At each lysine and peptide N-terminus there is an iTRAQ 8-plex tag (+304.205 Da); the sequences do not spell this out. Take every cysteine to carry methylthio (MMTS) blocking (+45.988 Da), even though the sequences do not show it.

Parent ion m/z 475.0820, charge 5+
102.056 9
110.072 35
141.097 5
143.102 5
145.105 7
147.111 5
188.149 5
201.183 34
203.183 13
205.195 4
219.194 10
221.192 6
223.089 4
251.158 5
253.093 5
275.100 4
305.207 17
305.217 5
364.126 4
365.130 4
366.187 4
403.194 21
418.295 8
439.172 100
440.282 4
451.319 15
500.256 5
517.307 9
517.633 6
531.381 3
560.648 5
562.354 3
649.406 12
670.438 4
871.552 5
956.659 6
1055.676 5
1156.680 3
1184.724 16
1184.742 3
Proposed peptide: LLRPSLAELHDELEK
Estimated confidence: 0.99
Alternative assignments: n/a
Modifications: only the fixed ones
Molecular formula: C92[13C]14H179N27[15N]2O31
Matched intensity: 27%
Cleavages seen: 8 of 14
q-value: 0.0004
Protein: Solute carrier family 12 member 2 (SLC12A2, P55011)
Protein positions: 238-252
Measured neutral mass: 2370.374 Da
Residues whose order the peaks leave open: R3-S5, L6-A7, H10-D11, E12-E14
Matched peaks:
110.072: imm(H)
418.295: b1+
451.319: y1+
517.307: b11+++
531.381: b2+
562.354: y2-H2O+
649.406: b9++
871.552: b5+
1055.676: b7+
1184.724: b8+

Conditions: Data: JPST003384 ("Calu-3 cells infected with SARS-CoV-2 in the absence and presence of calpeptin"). Sampled organism(s): Homo sapiens. Sample conditions: strain: Calu-3; material: cells. The protease used was trypsin. Spectra were acquired on TripleTOF 5600.